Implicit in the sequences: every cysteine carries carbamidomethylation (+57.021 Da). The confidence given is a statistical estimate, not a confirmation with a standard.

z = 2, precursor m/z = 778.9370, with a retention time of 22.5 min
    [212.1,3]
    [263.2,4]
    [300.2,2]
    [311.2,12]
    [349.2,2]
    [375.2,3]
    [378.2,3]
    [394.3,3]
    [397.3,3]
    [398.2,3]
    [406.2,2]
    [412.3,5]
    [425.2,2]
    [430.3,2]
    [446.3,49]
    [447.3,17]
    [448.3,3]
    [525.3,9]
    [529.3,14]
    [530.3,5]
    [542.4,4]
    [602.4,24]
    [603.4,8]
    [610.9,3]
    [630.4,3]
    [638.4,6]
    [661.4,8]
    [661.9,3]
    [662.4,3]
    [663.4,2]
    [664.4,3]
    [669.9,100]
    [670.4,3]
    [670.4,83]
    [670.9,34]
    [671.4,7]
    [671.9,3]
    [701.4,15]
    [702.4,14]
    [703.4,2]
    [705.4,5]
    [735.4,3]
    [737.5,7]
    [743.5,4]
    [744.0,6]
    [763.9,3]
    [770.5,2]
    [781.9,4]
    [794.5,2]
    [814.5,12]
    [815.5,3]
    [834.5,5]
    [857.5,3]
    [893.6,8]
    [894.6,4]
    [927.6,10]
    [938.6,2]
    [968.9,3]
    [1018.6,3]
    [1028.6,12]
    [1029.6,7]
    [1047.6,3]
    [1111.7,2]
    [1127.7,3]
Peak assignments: 349.2 (y3); 412.3 (b4-18); 430.3 (b4); 446.3 (y4); 447.3 (y4 13C); 529.3 (b5); 530.3 (b5 13C); 602.4 (y6); 603.4 (y6 13C); 630.4 (b6); 669.9 (y13^2); 701.4 (y7); 743.5 (b7); 814.5 (y8); 815.5 (y8 13C); 927.6 (y9); 938.6 (b9-17); 1028.6 (y10); 1029.6 (y10 13C); 1111.7 (b11); 1127.7 (y11)
Ranked matches:
1. AFPNVTLIVGVPSDK, probability 0.99
Modified residues: none; Theoretical neutral mass: 1555.8610 Da; Explained intensity: 51%; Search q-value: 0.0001; Stretches of unproven order: A1-F2, P3-N4, G10-V11, S13-K15

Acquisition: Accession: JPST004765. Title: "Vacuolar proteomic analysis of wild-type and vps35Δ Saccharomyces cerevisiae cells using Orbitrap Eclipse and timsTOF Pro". Organism(s): Saccharomyces cerevisiae. Proteolysis: trypsin. Expect fragment mass errors of up to 0.5 m/z.